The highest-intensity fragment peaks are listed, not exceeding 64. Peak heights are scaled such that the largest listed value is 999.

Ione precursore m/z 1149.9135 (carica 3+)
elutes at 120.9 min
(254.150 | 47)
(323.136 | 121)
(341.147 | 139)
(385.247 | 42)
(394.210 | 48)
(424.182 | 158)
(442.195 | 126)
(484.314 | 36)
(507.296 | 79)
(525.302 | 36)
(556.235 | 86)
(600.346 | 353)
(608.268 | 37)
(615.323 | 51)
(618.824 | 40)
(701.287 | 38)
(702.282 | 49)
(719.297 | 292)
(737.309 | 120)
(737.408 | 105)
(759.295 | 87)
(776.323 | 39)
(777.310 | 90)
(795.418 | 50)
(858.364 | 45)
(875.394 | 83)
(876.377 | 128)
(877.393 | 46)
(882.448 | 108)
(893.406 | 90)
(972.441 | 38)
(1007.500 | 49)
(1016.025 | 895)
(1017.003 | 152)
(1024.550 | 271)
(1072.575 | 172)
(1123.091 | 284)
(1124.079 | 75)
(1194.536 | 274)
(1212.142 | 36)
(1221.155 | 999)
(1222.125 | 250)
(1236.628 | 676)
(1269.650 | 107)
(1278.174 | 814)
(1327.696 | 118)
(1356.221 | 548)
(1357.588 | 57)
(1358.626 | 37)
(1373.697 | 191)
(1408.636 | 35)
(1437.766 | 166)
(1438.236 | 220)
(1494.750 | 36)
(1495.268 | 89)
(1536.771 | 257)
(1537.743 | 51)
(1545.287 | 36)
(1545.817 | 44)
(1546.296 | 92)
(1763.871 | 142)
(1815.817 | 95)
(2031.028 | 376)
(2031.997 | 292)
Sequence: ETQTNYGVNPVTLPAVNIYHPDSSIHPGGLTR
Probability correct: 99%
Calculated monoisotopic mass: 3446.7219 Da
Matched intensity: 74%
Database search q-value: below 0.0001
Species: Escherichia coli
Peak identities: 341.147: b3-18, 442.195: b4-18, 556.235: b5-18, 600.346: y6, 618.824: y12(2+), 719.297: b6-18, 737.309: b6, 737.408: y7, 776.323: b7-18, 777.310: b7-17, 875.394: b8-18, 876.377: b8-17, 882.448: y16(2+), 893.406: b8, 1007.500: y19-17(2+), 1016.025: y19(2+), 1024.550: y10, 1072.575: y20(2+), 1123.091: y21(2+), 1212.142: y23-18(2+), 1221.155: y23(2+), 1236.628: y12, 1269.650: y24-17(2+), 1278.174: y24(2+), 1327.696: y25(2+), 1356.221: y26(2+), 1373.697: y13, 1437.766: y27(2+), 1494.750: y28(2+), 1536.771: y14, 1545.287: y29(2+), 1763.871: y16, 2031.028: y19

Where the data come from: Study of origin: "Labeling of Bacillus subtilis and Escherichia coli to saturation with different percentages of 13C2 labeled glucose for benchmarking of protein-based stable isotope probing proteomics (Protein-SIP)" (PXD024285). Species in the dataset: Escherichia coli and Bacillus subtilis subsp. subtilis 6051-HGW. Experimental condition: strain: K12; material: cells; medium: M9 minimal medium with glucose; treatment: glucose-2-13C labeling; dose: 0% 13C2 glucose (natural abundance). enzyme=trypsin. MS/MS on Q Exactive Plus, fragmentation by HCD.